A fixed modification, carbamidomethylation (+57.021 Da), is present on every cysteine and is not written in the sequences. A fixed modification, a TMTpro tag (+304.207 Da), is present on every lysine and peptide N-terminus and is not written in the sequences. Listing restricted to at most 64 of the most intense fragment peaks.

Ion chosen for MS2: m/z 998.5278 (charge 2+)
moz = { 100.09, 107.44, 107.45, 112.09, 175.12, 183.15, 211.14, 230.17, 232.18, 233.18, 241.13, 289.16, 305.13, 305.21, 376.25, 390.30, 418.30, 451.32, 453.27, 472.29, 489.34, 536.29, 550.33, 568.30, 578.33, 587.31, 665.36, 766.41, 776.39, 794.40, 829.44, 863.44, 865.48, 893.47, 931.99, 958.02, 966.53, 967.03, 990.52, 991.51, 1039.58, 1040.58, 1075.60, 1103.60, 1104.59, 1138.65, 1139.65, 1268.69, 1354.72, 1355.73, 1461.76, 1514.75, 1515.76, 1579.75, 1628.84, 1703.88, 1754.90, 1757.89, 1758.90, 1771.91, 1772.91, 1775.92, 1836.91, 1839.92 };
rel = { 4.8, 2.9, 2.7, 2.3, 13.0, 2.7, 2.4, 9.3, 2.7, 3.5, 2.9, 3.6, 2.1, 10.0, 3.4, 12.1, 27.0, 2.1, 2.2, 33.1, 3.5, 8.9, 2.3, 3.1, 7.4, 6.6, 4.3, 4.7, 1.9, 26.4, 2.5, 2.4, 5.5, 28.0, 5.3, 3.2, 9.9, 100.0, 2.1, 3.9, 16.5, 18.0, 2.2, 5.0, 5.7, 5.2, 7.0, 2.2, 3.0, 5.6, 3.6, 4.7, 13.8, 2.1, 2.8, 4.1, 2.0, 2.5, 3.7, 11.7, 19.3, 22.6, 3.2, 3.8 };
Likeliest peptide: LCSEVPILEDTLM[Oxidation]R, probability 0.99
Modifications: oxidation on M13 | Precursor error: +3.5 ppm | Cleavages seen: 9 of 13 | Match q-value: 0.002 | Protein: Integrator complex subunit 1 (INTS1, Q8N201) | Location: 642-655
Explained peaks: {"112.09": "immonium R-NH3", "175.12": "y_1+", "305.13": "y_2-NH3+", "305.21": "cleaved tag", "390.30": "a_1+", "418.30": "b_1+", "453.27": "internal PILE", "472.29": "y_4-CH4SO+", "536.29": "y_4+", "550.33": "a_2+", "568.30": "internal PILED", "578.33": "b_2+", "587.31": "y_5-CH4SO+", "665.36": "b_3+", "766.41": "a_4+", "776.39": "b_4-H2O+", "794.40": "b_4+", "829.44": "y_7-CH4SO+", "865.48": "a_5+", "893.47": "b_5+", "966.53": "p-CH4SO++", "990.52": "b_6+", "1039.58": "y_9-CH4SO+", "1040.58": "y_9-CH4SO+ isotope", "1103.60": "b_7+", "1138.65": "y_10-CH4SO+", "1139.65": "y_10-CH4SO+ isotope", "1354.72": "y_12-CH4SO+", "1514.75": "y_13-CH4SO+"}

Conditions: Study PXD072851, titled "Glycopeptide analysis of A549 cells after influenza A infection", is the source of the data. The sample: organism: Homo sapiens; influenza A virus; strain: A549; material: cells; fraction: F14. The digestion used trypsin. Tandem mass spectra were obtained by HCD.